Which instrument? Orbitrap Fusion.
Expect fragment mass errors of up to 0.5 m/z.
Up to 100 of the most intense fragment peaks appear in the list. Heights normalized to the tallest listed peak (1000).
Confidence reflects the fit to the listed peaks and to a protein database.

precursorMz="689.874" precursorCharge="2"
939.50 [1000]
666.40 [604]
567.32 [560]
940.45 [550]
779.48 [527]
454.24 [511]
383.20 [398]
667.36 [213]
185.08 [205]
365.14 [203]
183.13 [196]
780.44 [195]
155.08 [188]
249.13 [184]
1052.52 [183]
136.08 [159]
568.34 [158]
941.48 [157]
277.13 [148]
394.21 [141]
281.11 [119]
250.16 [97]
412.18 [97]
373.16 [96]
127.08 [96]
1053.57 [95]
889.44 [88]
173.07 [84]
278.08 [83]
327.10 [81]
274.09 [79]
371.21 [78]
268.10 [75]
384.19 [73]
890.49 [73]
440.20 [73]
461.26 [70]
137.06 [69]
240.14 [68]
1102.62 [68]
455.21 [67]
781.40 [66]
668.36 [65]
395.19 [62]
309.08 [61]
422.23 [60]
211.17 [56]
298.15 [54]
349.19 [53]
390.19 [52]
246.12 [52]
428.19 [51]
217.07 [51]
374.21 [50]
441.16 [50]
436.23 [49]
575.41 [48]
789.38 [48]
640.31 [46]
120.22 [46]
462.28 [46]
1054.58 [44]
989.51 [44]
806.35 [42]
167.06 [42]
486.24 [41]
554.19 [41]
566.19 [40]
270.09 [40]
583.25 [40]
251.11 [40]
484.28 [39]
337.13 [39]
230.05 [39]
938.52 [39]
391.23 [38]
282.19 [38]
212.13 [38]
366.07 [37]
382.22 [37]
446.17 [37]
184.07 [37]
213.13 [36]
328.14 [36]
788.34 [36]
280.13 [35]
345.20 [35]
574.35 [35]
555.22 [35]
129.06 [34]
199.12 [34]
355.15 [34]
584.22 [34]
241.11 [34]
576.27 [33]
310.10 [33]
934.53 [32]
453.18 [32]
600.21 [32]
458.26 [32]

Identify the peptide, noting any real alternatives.
GDGPIC[Carbamidomethyl]LVLAPTR[Label:13C(6)15N(4)]
Chance of being right: 99%

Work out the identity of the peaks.
155.08	b2-H2O
167.06	y1-H2O
173.07	b2
185.08	y1
230.05	b3
268.10	y2-H2O
309.08	b4-H2O
327.10	b4
365.14	y3-H2O
366.07	y3-H2O 13C
383.20	y3
384.19	y3 13C
412.18	a5
422.23	b5-H2O
436.23	y4-H2O
440.20	b5
454.24	y4
455.21	y4 13C
567.32	y5
568.34	y5 13C
600.21	b6
666.40	y6
667.36	y6 13C
779.48	y7
780.44	y7 13C
939.50	y8
940.45	y8 13C
1052.52	y9
1053.57	y9 13C

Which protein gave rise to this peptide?
Probable ATP-dependent RNA helicase DDX5 (DDX5, P17844), residues 165 to 177; it is shared, with other genes numbering 1.

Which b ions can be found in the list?
b2, b3, b4, b5 and b6.

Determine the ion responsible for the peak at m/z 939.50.
Peak m/z 939.50 -> y8: the last 8 residues (CLVLAPTR), charge 1+.